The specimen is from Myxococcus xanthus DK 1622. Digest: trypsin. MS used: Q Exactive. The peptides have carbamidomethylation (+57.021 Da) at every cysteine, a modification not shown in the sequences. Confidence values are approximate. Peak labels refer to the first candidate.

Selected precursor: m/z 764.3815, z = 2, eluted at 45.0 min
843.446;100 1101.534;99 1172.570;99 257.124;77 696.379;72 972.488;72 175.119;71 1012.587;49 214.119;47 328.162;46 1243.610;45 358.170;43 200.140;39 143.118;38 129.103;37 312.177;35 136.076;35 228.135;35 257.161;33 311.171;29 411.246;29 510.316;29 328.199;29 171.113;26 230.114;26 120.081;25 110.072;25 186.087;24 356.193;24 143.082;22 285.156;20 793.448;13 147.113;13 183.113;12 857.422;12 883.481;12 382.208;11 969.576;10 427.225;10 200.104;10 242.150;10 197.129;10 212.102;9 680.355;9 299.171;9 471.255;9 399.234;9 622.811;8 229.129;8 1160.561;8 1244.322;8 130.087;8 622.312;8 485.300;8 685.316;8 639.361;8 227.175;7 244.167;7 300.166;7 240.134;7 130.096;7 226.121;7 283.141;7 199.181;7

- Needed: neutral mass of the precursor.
  Subtract 1.00728 from the m/z and multiply the result by 2: 1526.748 Da.

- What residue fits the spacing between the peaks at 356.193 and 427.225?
  The peaks are 71.032 apart, matching alanine (A) with residue mass 71.037.

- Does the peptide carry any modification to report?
  No reportable modification.

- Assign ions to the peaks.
  175.119 is y_1 +R; 312.177 is y_2 +H; 411.246 is y_3 +V; 510.316 is y_4 +V; 639.361 is y_5 +E; 696.379 is y_6 +G; 843.446 is y_7 +F; 972.488 is y_8 +E; 1101.534 is y_9 +E; 1172.570 is y_10 +A; 1243.610 is y_11 +A; 622.312 is y_11++; 214.119 is b_3 +VGG; 285.156 is b_4 +A; 356.193 is b_5 +A; 427.225 is b_6 +A; 685.316 is b_8 +EE; 129.103 is a_2; 257.161 is a_4; 328.199 is a_5; 399.234 is a_6; 143.082 is internal-AA; 186.087 is internal-GGA; 200.104 is internal-GAA; 257.124 is internal-GGAA; 110.072 is H immonium; 120.081 is F immonium; 622.811 is y_11++ isotope

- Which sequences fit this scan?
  {"VGGAAAEEFGEVVHR": "confident, 99%"}